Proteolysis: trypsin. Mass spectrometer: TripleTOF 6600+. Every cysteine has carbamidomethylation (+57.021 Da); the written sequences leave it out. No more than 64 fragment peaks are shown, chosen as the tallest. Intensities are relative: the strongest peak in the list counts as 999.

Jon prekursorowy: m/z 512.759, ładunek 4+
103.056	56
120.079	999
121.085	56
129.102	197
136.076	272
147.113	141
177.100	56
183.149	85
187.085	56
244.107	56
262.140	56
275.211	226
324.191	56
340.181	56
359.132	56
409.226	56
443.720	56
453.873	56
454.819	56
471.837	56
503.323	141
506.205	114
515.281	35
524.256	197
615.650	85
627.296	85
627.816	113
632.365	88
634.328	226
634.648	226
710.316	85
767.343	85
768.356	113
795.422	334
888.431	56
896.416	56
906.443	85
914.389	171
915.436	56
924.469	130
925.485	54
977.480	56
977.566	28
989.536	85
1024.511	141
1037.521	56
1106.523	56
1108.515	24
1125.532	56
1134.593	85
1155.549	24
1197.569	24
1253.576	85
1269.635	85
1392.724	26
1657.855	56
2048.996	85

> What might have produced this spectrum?
FGWDTHGLPIEYEIDKK [99%]

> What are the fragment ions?
120.079 (imm. F), 129.102 (y(1)-H2O), 136.076 (imm. Y), 147.113 (y(1)), 177.100 (a(2)), 187.085 (b(2)-H2O), 244.107 (GW internal), 275.211 (y(2)), 503.323 (y(4)), 506.205 (b(4)), 627.296 (b(11)++), 632.365 (y(5)), 634.328 (y(16)+++), 634.648 (b(16)+++), 795.422 (y(6)), 896.416 (b(8)-H2O), 906.443 (y(7)-H2O), 924.469 (y(7)), 1024.511 (p++), 1106.523 (b(10)-H2O), 1134.593 (y(9)), 1253.576 (b(11)), 1657.855 (y(14))

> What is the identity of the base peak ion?
Identity of m/z 120.079: imm. F - the immonium ion of phenylalanine.

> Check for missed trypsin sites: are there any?
Uncut after K16; total 1.

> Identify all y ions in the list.
y1, y2, y4, y5, y6, y7, y9, y14 and y16.

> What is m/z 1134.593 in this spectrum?
That peak, m/z 1134.593, is y(9): the last 9 residues (PIEYEIDKK), charge 1+.